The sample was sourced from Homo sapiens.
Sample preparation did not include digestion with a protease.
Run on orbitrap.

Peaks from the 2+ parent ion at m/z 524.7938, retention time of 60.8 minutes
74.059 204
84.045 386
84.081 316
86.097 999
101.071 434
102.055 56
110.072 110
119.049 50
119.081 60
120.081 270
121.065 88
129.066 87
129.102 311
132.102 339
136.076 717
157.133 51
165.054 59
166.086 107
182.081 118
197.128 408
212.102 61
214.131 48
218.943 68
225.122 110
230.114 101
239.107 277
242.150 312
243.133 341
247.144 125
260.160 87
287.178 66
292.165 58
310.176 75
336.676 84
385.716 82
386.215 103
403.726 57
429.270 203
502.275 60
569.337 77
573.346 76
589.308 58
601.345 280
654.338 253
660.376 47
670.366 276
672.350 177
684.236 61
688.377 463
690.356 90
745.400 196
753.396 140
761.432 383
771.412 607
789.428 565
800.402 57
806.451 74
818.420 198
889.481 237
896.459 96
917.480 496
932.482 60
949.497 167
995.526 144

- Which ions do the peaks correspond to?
  132.102 (y1) | 260.160 (y2) | 197.128 (b2) | 601.345 (b5) | 688.377 (b6) | 789.428 (b7) | 917.480 (b8) | 242.150 (y2-H2O) | 243.133 (y2-NH3) | 932.482 (y8-NH3) | 670.366 (b6-H2O) | 771.412 (b7-H2O) | 386.215 (b7-H2O++) | 573.346 (a5) | 761.432 (a7) | 889.481 (a8) | 212.102 (int. TQ-H2O) | 230.114 (int. TQ) | 502.275 (int. PRTF) | 589.308 (int. PRTFS) | 690.356 (int. PRTFST) | 74.059 (imm(T)) | 84.045 (imm(Q-NH3)) | 86.097 (imm(L/I)) | 101.071 (imm(Q)) | 120.081 (imm(F))

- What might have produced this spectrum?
  VPRTFSTQI (confidence 99%)

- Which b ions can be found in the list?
  b2, b5, b6, b7 and b8.

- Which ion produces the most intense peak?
  m/z 86.097 is labelled imm(L/I), which refers to the immonium ion of leucine or isoleucine.

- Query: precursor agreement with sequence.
  The expected m/z is 524.7929, making the error +1.7 ppm.